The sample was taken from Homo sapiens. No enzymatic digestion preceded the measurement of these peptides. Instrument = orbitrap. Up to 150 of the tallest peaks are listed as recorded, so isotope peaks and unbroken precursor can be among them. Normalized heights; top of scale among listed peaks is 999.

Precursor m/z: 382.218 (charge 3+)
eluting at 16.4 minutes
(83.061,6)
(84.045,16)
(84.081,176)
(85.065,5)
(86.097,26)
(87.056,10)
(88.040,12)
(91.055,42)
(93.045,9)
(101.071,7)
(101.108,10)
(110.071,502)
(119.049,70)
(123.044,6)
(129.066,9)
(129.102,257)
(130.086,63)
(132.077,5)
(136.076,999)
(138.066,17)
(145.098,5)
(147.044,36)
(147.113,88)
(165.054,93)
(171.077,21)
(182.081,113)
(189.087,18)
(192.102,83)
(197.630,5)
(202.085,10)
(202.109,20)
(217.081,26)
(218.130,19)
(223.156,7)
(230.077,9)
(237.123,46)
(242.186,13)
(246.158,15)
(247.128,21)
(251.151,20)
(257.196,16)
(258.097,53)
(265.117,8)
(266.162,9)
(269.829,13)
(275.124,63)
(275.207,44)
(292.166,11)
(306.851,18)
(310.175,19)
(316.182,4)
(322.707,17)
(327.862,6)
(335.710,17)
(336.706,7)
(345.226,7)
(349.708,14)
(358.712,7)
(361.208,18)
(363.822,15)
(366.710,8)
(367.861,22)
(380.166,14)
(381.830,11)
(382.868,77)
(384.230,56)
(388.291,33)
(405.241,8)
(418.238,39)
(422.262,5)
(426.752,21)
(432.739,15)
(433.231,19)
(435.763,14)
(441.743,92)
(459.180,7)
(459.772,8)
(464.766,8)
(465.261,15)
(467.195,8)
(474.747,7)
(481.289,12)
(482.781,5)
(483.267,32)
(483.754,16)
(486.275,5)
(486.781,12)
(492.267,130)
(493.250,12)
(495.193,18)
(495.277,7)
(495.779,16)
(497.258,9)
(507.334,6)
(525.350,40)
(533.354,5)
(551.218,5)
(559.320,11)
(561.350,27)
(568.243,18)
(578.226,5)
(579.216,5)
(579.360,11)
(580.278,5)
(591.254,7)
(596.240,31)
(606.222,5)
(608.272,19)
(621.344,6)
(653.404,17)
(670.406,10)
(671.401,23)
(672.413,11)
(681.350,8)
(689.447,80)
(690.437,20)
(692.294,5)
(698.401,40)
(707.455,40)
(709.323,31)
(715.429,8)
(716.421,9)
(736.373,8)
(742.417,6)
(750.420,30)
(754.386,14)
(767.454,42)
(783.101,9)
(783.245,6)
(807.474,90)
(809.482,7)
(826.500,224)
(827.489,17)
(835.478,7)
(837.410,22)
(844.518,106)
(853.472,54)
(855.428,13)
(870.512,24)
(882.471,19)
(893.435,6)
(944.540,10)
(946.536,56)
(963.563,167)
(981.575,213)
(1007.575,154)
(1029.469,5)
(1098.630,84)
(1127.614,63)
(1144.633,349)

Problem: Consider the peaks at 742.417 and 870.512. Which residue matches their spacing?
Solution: Spacing 128.095 -> lysine (K), residue mass 128.095.

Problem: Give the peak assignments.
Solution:
mz,ion
182.081,y1 +Y
310.175,y2 +K
237.123,y3++ +Y
742.417,y5 +RI
870.512,y6 +K
435.763,y6++
1007.575,y7 +H
275.124,b2 +HH
138.066,b2++
559.320,b4 +KR
336.706,b5++ +I
418.238,b6++ +Y
963.563,b7 +K
292.166,y2-H2O
495.779,y7-NH3++
946.536,b7-NH3
247.128,a2
1144.633,prec
422.262,HKR internal
561.350,KRIY internal
84.081,imm(K-NH3)
86.097,imm(L/I)
101.108,imm(K)
110.071,imm(H)
136.076,imm(Y)

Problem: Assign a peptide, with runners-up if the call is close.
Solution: HHKRIYKY (prob. 0.99)

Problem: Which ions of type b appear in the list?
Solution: b2, b4, b5, b6 and b7.